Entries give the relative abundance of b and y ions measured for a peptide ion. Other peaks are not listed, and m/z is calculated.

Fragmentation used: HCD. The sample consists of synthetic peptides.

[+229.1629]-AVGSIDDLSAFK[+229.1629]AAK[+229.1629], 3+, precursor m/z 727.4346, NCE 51
(301.207, 999) [b1]
(376.276, 210) [y1]
(400.276, 250) [b2]
(447.313, 140) [y2]
(457.297, 200) [b3]
(518.350, 150) [y3]
(544.329, 270) [b4]
(647.418, 20) [y8++]
(657.413, 30) [b5]
(772.440, 90) [b6]
(875.608, 20) [y4]
(887.467, 210) [b7]
(1000.551, 30) [b8]
(1022.676, 10) [y5]
(1087.583, 20) [b9]

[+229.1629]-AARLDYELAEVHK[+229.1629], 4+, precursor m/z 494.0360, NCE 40
(257.171, 709) [y2++]
(264.676, 50) [b3++]
(301.207, 40) [b1]
(306.705, 70) [y3++]
(321.218, 10) [b4++]
(371.226, 10) [y4++]
(372.244, 30) [b2]
(376.276, 999) [y1]
(378.732, 529) [b5++]
(406.745, 20) [y5++]
(460.264, 110) [b6++]
(463.287, 20) [y6++]
(513.335, 559) [y2]
(524.785, 849) [b7++]
(558.312, 20) [y12+++]
(581.327, 569) [b8++]
(609.340, 10) [y8++]
(612.403, 90) [y3]
(616.845, 529) [b9++]
(681.367, 420) [b10++]
(730.901, 30) [b11++]
(741.446, 50) [y4]
(756.457, 50) [b5]
(812.483, 30) [y5]
(919.520, 10) [b6]
(1048.562, 120) [b7]
(1161.646, 40) [b8]
(1232.684, 40) [b9]
(1361.726, 50) [b10]

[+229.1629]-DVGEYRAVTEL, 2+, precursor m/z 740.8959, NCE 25
(345.197, 410) [b1]
(362.192, 80) [y3]
(444.266, 170) [b2]
(475.251, 200) [b6++]
(510.769, 100) [b7++]
(560.303, 120) [b8++]
(610.827, 120) [b9++]
(630.330, 629) [b4]
(675.349, 999) [b10++]
(793.393, 50) [b5]
(851.462, 569) [y7]
(980.505, 50) [y8]
(1037.526, 120) [y9]
(1136.595, 250) [y10]

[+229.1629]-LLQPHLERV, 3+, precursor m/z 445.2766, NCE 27
(274.187, 70) [y2]
(327.190, 200) [y5++]
(343.254, 270) [b1]
(375.716, 999) [y6++]
(403.230, 290) [y3]
(409.758, 440) [b5++]
(456.338, 829) [b2]
(466.300, 70) [b6++]
(496.288, 30) [y8++]
(516.314, 919) [y4]
(530.821, 60) [b7++]
(584.397, 889) [b3]
(653.373, 290) [y5]
(681.450, 10) [b4]
(750.426, 430) [y6]
(878.484, 10) [y7]

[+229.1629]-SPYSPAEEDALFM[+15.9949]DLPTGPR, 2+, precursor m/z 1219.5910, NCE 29
(175.119, 20) [y1]
(272.172, 40) [y2]
(317.202, 779) [b1]
(329.193, 70) [y3]
(527.294, 270) [y5]
(577.318, 260) [b3]
(640.378, 999) [y6]
(664.350, 500) [b4]
(755.405, 70) [y7]
(832.440, 40) [b6]
(961.483, 100) [b7]
(1049.508, 60) [y9]
(1090.525, 50) [b8]
(1162.593, 30) [y10]
(1205.552, 300) [b9]
(1233.630, 140) [y11]
(1276.589, 70) [b10]
(1348.657, 30) [y12]
(1389.674, 60) [b11]
(1477.699, 30) [y13]
(1536.742, 30) [b12]
(1774.832, 40) [y16]

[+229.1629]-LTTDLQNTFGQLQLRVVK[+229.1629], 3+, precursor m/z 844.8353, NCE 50
(343.254, 339) [b1]
(376.276, 320) [y1]
(444.302, 170) [b2]
(475.344, 189) [y2]
(545.350, 75) [b3]
(574.413, 113) [y3]
(660.377, 999) [b4]
(773.461, 170) [b5]
(901.519, 132) [b6]
(1015.562, 57) [b7]
(1116.610, 19) [b8]
(1269.820, 38) [y9]
(1416.889, 19) [y10]

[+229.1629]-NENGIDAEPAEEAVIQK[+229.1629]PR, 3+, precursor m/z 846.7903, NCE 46
(175.119, 220) [y1]
(272.172, 270) [y2]
(315.218, 10) [y3++]
(344.213, 400) [b1]
(379.248, 20) [y4++]
(435.790, 20) [y5++]
(473.256, 450) [b2]
(485.324, 20) [y6++]
(520.843, 30) [y7++]
(585.364, 20) [y8++]
(587.299, 370) [b3]
(629.430, 70) [y3]
(644.320, 999) [b4]
(649.885, 20) [y9++]
(733.930, 20) [y11++]
(757.404, 180) [b5]
(870.572, 210) [y5]
(872.431, 989) [b6]
(943.468, 260) [b7]
(969.641, 110) [y6]
(1040.678, 140) [y7]
(1072.511, 280) [b8]
(1169.720, 80) [y8]
(1298.763, 50) [y9]
(1369.800, 50) [y10]
(1466.853, 110) [y11]

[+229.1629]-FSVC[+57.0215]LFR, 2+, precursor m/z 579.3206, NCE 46
(175.119, 999) [y1]
(322.187, 100) [y2]
(377.239, 659) [b1]
(435.271, 80) [y3]
(464.271, 599) [b2]
(563.339, 430) [b3]
(595.302, 40) [y4]
(723.370, 200) [b4]
(781.403, 40) [y6]

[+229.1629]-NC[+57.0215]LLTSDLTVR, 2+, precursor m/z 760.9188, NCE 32
(175.119, 460) [y1]
(274.187, 40) [y2]
(344.213, 250) [b1]
(375.235, 50) [y3]
(488.319, 999) [y4]
(504.244, 240) [b2]
(603.346, 30) [y5]
(617.328, 260) [b3]
(690.378, 70) [y6]
(730.412, 370) [b4]
(791.426, 150) [y7]
(831.460, 140) [b5]
(904.510, 190) [y8]
(918.492, 70) [b6]
(1017.594, 130) [y9]
(1033.519, 809) [b7]
(1146.603, 150) [b8]
(1177.625, 180) [y10]
(1247.650, 110) [b9]
(1346.719, 90) [b10]

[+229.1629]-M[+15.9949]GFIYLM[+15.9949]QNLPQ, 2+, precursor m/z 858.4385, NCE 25
(147.076, 50) [y1]
(244.129, 999) [y2]
(357.213, 50) [y3]
(581.295, 20) [b3]
(694.380, 80) [b4]
(857.443, 80) [b5]
(970.527, 90) [b6]
(1117.562, 70) [b7]
(1245.621, 20) [b8]
(1359.664, 60) [b9]
(1472.748, 250) [b10]

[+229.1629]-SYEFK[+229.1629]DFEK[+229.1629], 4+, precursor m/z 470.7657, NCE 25
(326.697, 60) [y3++]
(376.276, 809) [y1]
(384.210, 40) [y4++]
(424.585, 30) [y6+++]
(480.266, 719) [b2]
(505.318, 999) [y2]
(557.321, 350) [b5++]
(562.839, 899) [y5++]
(609.308, 529) [b3]
(614.834, 400) [b6++]
(636.374, 559) [y6++]
(652.387, 250) [y3]
(688.369, 60) [b7++]
(700.895, 380) [y7++]
(767.414, 330) [y4]

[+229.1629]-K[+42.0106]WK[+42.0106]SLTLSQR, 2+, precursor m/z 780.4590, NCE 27
(175.119, 500) [y1]
(303.178, 50) [y2]
(390.210, 150) [y3]
(400.276, 999) [b1]
(503.294, 140) [y4]
(529.316, 130) [b6++]
(586.355, 280) [b2]
(604.341, 170) [y5]
(717.425, 80) [y6]
(756.461, 380) [b3]
(804.457, 360) [y7]
(843.493, 140) [b4]
(956.577, 190) [b5]
(974.563, 230) [y8]
(1057.624, 200) [b6]
(1160.642, 579) [y9]
(1170.708, 120) [b7]
(1257.740, 90) [b8]
(1385.799, 80) [b9]

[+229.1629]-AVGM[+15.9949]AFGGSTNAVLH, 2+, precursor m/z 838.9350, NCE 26
(156.077, 999) [y1]
(269.161, 649) [y2]
(301.207, 82) [b1]
(368.229, 113) [y3]
(400.276, 113) [b2]
(439.266, 41) [y4]
(457.297, 31) [b3]
(553.309, 31) [y5]
(604.333, 31) [b4]
(610.790, 72) [y12++]
(675.370, 82) [b5]
(798.410, 93) [y8]
(822.438, 144) [b6]
(855.432, 51) [y9]
(879.460, 51) [b7]
(936.481, 51) [b8]
(1002.500, 21) [y10]
(1023.513, 51) [b9]
(1124.561, 31) [b10]
(1238.604, 51) [b11]
(1277.594, 21) [y13]
(1309.641, 134) [b12]
(1408.709, 247) [b13]
(1521.793, 206) [b14]

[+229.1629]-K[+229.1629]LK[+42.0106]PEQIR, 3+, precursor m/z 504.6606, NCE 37
(175.119, 490) [y1]
(288.203, 50) [y2]
(294.218, 230) [b1++]
(321.682, 40) [y5++]
(350.760, 140) [b2++]
(416.262, 170) [y3]
(435.812, 999) [b3++]
(545.304, 40) [y4]
(548.860, 539) [b5++]
(587.428, 50) [b1]
(612.889, 569) [b6++]
(642.357, 529) [y5]
(669.431, 170) [b7++]
(700.512, 20) [b2]
(812.462, 100) [y6]
(870.618, 50) [b3]
(925.547, 120) [y7]
(1096.713, 20) [b5]